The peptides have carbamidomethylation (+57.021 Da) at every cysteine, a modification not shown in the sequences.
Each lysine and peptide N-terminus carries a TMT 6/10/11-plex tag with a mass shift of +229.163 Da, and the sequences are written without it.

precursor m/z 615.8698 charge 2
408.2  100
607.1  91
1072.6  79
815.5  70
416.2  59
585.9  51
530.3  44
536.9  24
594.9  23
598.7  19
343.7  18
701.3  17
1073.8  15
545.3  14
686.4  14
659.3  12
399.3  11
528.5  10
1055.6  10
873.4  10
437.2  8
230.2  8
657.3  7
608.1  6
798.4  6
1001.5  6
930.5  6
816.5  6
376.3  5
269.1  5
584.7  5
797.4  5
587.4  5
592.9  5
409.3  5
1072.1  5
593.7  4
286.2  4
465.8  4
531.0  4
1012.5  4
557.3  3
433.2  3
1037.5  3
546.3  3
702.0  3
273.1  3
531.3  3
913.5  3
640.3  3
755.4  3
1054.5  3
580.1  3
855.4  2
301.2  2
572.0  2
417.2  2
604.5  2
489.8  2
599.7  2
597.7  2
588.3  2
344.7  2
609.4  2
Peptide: ADERPGK
Chance of being right: 99%
Mods: only the fixed ones; Monoisotopic mass: 1229.7134 Da; Precursor error: +9.5 ppm; Intensity explained: 56%; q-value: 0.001; Protein match: Aspartate aminotransferase (aspC, P00509); Organism: Escherichia coli; Measured neutral mass: 1229.725 Da
Fragment assignments:
408.2: y(5) 2+
607.1: precursor-H2O 2+
815.5: y(5)
416.2: b(2)
530.3: y(3)
343.7: y(4) 2+
701.3: b(4)
545.3: b(3)
686.4: y(4)
399.3: y(5)-H2O 2+ or b(2)-NH3
930.5: y(6)
816.5: y(5) iso1
376.3: y(1)
797.4: y(5)-H2O
465.8: y(6) 2+
433.2: y(2)
546.3: b(3) iso1
273.1: a(1)
913.5: y(6)-NH3
855.4: b(6)
301.2: b(1)
417.2: b(2) iso1

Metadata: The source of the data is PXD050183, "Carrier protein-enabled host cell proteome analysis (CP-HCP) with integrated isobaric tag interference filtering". Organism of origin: Escherichia coli. The study tests how a high-abundance recombinant protein (BSA) interferes with quantification of E. coli host cell proteins in TMT-multiplexed carrier-proteome experiments. It compares MS2 and MS3 (SPS with real-time search) acquisition methods and introduces an interference detection channel to flag co-isolation and co-fragmentation. Sample details: strain: DH5-alpha; material: cell lysate digest; medium: LB broth. Proteins were subjected to digestion with trypsin. Acquisition details: instrument Orbitrap Fusion, fragmentation CID. Fragment m/z values are accurate only to about 0.5.